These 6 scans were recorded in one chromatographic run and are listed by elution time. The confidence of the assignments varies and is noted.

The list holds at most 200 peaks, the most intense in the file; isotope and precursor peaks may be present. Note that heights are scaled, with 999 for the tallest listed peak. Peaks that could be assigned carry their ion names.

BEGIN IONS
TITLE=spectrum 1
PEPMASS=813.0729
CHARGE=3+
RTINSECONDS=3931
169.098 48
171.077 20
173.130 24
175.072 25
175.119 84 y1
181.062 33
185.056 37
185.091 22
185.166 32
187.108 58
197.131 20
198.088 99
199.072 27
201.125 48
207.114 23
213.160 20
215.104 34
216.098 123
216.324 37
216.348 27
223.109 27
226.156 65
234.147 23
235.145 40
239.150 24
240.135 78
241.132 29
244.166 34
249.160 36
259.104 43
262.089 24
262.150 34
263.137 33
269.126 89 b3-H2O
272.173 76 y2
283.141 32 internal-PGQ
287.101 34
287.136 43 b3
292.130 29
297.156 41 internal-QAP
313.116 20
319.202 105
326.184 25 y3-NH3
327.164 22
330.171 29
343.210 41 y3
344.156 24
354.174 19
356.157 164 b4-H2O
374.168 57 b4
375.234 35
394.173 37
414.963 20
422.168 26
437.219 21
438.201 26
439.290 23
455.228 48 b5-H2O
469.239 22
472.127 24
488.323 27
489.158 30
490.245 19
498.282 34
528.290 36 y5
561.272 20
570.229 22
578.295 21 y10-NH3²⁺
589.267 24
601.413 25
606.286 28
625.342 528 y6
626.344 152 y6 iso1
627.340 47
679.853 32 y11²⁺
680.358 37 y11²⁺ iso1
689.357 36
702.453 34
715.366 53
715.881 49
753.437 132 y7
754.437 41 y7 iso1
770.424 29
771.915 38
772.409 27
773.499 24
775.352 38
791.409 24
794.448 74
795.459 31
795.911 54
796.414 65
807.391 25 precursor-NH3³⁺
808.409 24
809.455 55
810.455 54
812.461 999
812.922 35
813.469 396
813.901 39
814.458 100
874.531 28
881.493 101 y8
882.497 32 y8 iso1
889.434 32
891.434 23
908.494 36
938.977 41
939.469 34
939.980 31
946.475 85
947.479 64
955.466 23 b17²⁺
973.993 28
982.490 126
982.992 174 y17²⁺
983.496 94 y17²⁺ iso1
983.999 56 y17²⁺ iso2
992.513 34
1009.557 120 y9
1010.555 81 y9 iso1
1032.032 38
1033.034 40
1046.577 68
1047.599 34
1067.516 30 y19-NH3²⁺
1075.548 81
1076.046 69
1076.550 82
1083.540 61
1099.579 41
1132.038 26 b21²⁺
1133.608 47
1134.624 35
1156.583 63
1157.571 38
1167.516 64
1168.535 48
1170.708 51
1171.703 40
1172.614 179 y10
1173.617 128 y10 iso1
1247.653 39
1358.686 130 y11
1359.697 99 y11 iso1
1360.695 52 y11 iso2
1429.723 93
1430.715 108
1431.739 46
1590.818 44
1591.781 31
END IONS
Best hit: ASQSVS(-18.01)SSYLSWYQQKPGQAPR
Chance of being right: 20%
Competing matches: ASQSVSS(-18.01)SYLSWYQQKPGQAPR (20%); ASQSVSSS(-18.01)YLSWYQQKPGQAPR (20%); ASQSVSSSYLS(-18.01)WYQQKPGQAPR (20%)
The doubt is over which residue is modified.
Source protein: Immunoglobulin kappa variable 3D-7 (IGKV3D-7, A0A0C4DH55)

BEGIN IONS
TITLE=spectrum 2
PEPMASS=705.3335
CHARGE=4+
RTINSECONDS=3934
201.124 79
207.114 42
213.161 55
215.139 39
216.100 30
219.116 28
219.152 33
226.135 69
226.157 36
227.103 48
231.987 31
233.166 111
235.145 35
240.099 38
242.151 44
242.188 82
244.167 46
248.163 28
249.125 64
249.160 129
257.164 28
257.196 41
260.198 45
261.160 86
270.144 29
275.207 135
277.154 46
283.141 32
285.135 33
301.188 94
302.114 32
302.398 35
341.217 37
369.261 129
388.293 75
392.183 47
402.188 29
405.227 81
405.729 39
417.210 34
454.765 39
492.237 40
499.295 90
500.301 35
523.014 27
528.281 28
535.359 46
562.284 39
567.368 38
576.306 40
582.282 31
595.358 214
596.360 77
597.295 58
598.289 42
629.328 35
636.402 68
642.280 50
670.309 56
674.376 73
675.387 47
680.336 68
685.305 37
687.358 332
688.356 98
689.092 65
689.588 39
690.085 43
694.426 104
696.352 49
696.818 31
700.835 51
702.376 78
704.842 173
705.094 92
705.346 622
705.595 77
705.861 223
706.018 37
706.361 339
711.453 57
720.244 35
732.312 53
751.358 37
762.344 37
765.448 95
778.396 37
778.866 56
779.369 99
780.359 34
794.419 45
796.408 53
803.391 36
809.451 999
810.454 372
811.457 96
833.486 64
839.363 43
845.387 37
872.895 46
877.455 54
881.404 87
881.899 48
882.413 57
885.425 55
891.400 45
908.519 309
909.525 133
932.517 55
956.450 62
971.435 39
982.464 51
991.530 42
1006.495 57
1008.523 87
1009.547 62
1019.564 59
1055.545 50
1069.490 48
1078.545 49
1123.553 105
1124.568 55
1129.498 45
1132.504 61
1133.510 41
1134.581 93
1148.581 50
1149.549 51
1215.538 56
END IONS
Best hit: no reliable match

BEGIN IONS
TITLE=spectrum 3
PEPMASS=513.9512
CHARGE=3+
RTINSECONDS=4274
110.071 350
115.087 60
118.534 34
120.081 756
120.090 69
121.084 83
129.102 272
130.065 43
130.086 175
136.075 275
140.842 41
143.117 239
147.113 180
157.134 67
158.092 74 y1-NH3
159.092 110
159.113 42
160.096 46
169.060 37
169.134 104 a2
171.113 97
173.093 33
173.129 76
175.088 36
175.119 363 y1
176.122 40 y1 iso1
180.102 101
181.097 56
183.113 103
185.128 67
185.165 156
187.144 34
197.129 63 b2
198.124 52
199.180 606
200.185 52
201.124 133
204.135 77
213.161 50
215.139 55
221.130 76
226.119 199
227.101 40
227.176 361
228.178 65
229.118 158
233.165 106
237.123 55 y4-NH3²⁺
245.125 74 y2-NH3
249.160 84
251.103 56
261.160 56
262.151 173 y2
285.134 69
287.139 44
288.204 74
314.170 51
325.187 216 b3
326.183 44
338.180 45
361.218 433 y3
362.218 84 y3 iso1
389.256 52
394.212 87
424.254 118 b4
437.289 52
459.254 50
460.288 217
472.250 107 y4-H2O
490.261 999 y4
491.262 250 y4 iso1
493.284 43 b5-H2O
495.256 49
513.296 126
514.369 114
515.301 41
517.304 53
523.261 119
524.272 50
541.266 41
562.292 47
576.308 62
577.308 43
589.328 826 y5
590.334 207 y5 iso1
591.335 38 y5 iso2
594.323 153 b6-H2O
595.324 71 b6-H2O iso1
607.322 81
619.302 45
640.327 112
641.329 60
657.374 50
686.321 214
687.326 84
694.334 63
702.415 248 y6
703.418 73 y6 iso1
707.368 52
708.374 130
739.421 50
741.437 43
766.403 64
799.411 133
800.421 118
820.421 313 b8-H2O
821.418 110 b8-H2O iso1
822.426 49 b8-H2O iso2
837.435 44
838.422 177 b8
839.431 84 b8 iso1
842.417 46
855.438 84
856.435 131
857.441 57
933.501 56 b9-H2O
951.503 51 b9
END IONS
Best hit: VPQVSTPT(+27.99)LVEVSR
Chance of being right: 50%
Competing matches: VPQVST(+27.99)PTLVEVSR (20%); VPQVS(+27.99)TPTLVEVSR (20%)
The doubt is over which residue is modified.

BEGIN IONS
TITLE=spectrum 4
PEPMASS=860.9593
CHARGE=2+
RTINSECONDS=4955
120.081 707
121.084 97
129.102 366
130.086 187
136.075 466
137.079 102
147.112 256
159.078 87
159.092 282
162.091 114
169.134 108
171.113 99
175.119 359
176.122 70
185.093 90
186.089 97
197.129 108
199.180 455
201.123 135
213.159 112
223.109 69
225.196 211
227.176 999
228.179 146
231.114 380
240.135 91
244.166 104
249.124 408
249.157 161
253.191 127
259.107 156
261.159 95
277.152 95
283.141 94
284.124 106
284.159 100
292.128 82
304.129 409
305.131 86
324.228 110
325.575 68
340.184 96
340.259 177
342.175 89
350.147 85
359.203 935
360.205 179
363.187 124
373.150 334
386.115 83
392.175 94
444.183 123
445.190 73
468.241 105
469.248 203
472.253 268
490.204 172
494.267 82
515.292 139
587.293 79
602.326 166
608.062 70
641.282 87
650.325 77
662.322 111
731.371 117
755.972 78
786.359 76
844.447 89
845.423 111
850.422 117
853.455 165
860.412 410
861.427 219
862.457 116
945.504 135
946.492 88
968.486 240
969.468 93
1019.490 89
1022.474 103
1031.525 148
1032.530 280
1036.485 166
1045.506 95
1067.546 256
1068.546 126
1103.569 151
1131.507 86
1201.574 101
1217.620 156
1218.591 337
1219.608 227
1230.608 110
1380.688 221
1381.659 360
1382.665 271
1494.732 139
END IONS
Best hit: not identified

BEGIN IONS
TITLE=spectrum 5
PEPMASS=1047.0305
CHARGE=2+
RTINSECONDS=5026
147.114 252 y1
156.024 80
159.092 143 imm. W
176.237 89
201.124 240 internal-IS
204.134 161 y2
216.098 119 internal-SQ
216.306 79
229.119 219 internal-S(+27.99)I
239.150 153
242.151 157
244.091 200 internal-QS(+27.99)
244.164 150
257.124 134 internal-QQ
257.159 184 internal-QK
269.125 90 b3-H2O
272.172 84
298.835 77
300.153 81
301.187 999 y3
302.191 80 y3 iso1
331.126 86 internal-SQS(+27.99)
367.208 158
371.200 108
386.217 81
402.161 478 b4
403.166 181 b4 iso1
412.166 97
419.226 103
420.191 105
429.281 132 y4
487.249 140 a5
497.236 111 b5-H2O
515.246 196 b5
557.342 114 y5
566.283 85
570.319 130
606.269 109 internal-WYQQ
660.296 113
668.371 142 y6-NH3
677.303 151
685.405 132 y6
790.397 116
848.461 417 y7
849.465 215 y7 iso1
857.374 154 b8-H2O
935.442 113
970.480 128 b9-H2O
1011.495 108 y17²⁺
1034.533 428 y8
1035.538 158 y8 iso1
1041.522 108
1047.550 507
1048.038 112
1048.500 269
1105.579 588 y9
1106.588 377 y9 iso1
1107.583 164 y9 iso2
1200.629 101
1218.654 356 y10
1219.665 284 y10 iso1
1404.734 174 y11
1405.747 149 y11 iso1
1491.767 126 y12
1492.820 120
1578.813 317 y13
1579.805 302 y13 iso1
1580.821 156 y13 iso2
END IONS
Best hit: ASQS(+27.99)ISSWLAWYQQKPGK
Chance of being right: 80%
Competing matches: AS(+27.99)QSISSWLAWYQQKPGK (5%); (+27.99)-ASQSISSWLAWYQQKPGK (5%)
The doubt is over which residue is modified.
Source protein: Immunoglobulin kappa variable 1-5 (IGKV1-5, P01602)

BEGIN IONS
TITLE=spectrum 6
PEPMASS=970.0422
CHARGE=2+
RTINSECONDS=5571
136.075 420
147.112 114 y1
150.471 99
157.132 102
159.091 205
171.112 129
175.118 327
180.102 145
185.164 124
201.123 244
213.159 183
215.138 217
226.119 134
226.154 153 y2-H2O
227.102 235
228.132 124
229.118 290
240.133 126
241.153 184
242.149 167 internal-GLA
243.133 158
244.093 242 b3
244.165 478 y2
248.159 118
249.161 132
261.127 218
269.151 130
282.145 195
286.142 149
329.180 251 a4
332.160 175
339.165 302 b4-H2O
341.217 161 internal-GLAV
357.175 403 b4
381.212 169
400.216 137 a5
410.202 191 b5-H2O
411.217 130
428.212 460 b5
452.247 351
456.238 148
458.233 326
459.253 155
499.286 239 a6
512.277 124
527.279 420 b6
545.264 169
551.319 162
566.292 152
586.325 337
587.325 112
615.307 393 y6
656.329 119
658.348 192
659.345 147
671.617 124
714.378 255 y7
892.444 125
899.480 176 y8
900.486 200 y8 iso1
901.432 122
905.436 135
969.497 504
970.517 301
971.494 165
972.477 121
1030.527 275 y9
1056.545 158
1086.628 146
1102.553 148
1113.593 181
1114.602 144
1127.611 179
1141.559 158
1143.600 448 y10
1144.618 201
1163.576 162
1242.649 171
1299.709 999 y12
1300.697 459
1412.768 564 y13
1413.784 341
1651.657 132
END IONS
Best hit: ADGLAVIGVLMK(+57.02)VGEANPK
Chance of being right: 70%

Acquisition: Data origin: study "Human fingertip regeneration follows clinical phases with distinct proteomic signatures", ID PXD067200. The analysed material came from Homo sapiens. Experimental condition: material: wound fluid; clinical group: fingertip amputation wound; treatment: silicone finger cap. Protein digestion was performed with trypsin. Data were collected on Q Exactive HF.